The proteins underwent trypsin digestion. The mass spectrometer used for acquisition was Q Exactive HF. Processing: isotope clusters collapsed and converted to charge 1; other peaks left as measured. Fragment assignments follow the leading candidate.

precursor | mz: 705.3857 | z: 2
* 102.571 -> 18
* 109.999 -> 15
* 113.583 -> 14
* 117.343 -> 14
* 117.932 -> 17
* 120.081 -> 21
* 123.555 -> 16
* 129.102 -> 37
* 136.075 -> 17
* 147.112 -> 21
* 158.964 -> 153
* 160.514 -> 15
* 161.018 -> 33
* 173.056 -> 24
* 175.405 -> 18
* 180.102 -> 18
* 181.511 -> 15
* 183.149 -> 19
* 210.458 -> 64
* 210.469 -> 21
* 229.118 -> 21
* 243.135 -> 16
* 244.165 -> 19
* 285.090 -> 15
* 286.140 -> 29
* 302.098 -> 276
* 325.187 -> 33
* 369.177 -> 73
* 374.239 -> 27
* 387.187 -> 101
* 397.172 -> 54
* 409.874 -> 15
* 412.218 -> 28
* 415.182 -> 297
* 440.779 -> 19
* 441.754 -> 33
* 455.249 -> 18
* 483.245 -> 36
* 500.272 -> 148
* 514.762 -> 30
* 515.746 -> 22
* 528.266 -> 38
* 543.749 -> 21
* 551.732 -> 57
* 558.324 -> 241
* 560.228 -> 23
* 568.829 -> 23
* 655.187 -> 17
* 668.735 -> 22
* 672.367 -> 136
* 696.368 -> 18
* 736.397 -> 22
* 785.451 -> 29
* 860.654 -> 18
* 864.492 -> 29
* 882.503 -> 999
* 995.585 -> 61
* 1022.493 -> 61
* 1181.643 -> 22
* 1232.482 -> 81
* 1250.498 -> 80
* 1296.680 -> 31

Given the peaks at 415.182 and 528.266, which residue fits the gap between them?
The difference is 113.084, which corresponds to leucine or isoleucine (L/I), residue mass 113.084.

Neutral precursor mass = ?
1408.757 Da, where the mass equals 2 times (m/z − 1.00728).

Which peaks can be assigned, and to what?
y1 +K = 147.112, y4 +GGL = 374.239, y6 +PS = 558.324, y7 +N = 672.367, y8 +I = 785.451, y9 +P = 882.503, y9++ = 441.754, y10 +I = 995.585, y12 +GE = 1181.643, y13 +N[Deamidated] = 1296.680, b2 +LN[Deamidated] = 229.118, b3 +G = 286.140, b4 +E = 415.182, b5 +I = 528.266, y1-H2O = 129.102, y9-H2O = 864.492, b4-H2O = 397.172, a4 = 387.187, a5 = 500.272, internal N[Deamidated]G = 173.056, internal EI = 243.135, internal N[Deamidated]GE = 302.098, internal PIN = 325.187, internal INPS = 412.218

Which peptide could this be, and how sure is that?
LN[Deamidated]GEIPINPSGGLK (confidence 0.99)